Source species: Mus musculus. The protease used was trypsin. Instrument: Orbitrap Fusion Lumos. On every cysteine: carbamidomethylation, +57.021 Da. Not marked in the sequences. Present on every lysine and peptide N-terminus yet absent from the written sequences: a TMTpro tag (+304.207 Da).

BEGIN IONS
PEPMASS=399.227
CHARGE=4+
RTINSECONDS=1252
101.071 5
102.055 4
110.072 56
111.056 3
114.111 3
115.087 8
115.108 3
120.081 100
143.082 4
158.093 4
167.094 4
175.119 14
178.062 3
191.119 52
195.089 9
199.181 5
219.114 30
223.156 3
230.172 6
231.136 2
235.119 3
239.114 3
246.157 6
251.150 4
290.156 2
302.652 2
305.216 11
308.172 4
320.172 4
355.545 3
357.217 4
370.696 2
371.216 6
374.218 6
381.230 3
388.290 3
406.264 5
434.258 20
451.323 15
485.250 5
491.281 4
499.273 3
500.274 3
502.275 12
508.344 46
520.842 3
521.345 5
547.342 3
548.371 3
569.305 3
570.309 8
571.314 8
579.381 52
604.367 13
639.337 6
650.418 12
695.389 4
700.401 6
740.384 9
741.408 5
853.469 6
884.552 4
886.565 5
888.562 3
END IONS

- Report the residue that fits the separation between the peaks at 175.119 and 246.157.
  The gap comes to 71.038. The residue that fits is alanine (A), residue mass 71.037.

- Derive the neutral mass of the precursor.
  1592.879 Da, calculated as (m/z − 1.00728) × 4.

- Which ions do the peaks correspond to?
  175.119 → y1
246.157 → y2
374.218 → y3
502.275 → y4
639.337 → y5
320.172 → y5++
740.384 → y6
370.696 → y6++
853.469 → y7
434.258 → b1
547.342 → b2
604.367 → b3
371.216 → b4++
158.093 → y1-NH3
485.250 → y4-NH3
406.264 → a1
308.172 → LGH internal
101.071 → Imm-Q
102.055 → Imm-E
110.072 → Imm-H
305.216 → tag ion

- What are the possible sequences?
  ELGHLTHQQAR
Confidence: 99%

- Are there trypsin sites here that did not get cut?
  No missed sites.

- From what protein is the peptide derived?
  Endoplasmic reticulum transmembrane helix translocase (Atp13a1, Q9EPE9), residues 689 to 699 (shared; other genes: 1).